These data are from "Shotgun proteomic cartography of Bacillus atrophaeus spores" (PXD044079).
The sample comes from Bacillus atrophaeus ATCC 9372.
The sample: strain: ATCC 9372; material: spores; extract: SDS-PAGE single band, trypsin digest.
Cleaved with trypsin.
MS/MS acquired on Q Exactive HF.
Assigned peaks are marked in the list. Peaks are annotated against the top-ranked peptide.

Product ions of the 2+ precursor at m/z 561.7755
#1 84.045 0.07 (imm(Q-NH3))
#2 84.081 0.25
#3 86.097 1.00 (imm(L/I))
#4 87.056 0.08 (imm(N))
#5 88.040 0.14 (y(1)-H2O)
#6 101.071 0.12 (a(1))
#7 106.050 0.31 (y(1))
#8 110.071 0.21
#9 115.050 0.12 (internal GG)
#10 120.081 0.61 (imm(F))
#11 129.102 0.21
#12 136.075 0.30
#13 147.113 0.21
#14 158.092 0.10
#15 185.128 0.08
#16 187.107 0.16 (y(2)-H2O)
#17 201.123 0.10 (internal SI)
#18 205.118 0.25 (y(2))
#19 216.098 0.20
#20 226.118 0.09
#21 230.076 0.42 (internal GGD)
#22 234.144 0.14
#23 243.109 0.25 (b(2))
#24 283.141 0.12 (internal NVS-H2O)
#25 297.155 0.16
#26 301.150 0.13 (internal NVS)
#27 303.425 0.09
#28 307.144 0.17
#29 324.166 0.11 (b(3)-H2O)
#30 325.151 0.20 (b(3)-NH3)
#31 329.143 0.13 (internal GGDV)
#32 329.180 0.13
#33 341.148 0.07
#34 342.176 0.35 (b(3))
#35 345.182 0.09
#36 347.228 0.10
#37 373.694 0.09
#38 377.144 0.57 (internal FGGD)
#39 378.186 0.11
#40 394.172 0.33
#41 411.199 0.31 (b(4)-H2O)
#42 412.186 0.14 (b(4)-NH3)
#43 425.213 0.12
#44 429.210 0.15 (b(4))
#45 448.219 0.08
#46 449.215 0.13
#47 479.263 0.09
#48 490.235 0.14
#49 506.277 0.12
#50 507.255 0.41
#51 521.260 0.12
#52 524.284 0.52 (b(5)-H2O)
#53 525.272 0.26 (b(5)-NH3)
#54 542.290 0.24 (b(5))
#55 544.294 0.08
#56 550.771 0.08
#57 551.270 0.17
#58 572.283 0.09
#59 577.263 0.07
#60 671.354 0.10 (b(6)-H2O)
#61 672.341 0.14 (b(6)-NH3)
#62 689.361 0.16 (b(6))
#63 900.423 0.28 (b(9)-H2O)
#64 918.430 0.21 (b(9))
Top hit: QNVSIFGGDVS
Confidence: high, 99%
Molecular formula: C48H75N13O18; Error: +1.0 ppm; Explained intensity: 62%; Bond coverage: 7 of 10; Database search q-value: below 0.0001; Species: Bacillus atrophaeus; Neutral mass: 1121.536 Da